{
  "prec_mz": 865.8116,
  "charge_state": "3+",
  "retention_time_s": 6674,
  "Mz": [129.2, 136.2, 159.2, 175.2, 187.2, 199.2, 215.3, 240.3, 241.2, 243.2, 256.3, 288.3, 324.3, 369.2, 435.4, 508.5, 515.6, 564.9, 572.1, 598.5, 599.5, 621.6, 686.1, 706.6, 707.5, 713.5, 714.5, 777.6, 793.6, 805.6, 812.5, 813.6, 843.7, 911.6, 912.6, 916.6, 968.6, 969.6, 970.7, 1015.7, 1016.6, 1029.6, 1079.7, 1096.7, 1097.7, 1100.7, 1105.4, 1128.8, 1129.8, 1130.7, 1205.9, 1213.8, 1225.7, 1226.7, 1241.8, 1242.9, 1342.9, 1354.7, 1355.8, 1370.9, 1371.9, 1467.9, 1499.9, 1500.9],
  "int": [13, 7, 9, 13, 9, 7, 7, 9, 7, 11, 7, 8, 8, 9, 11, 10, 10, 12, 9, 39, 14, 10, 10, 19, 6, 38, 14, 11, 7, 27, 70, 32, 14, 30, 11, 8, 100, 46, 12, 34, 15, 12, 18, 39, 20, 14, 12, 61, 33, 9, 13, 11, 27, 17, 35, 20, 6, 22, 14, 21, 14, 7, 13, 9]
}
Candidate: VSSIYRVPLLLEEQGVVDYFLR
Certainty: 0.99
Modified residues: none
Calculated mass: 2594.4108 Da
Precursor error: +0.8 ppm
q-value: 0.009
From protein: CTP synthase 1 (CTPS1, P17812)
Species: Homo sapiens
Measured neutral mass: 2594.413 Da
Order not shown by the fragments: V1-S2, S3-I4, Y5-R6, P8-L9
Marked peaks: imm Y (136.2) | a2 (159.2) | y1 (175.2) | b2 (187.2) | b3-H2O (256.3) | y2 (288.3) | b4-H2O (369.2) | y3 (435.4) | b9^2+ (508.5) | b10^2+ (564.9) | y4 (598.5) | y4 isotope (599.5) | b11^2+ (621.6) | b12^2+ (686.1) | b6 (706.6) | b6 isotope (707.5) | y5 (713.5) | y5 isotope (714.5) | a7 (777.6) | b7 (805.6) | y6 (812.5) | y6 isotope (813.6) | y7 (911.6) | y7 isotope (912.6) | y8 (968.6) | y8 isotope (969.6) | b9 (1015.7) | b9 isotope (1016.6) | y9-NH3 (1079.7) | y9 (1096.7) | y9 isotope (1097.7) | y18^2+ (1105.4) | b10 (1128.8) | b10 isotope (1129.8) | y10 (1225.7) | y10 isotope (1226.7) | b11 (1241.8) | b11 isotope (1242.9) | a12 (1342.9) | y11 (1354.7) | y11 isotope (1355.8) | b12 (1370.9) | b12 isotope (1371.9) | y12 (1467.9) | b13 (1499.9) | b13 isotope (1500.9)

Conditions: Source species: Homo sapiens. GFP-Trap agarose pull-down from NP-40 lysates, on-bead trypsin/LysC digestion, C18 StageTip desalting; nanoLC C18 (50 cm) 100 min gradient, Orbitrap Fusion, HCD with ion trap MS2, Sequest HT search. Proteolytic enzyme: trypsin. How were the spectra acquired? On Orbitrap Fusion, using HCD. Expect fragment mass errors of up to 0.5 m/z.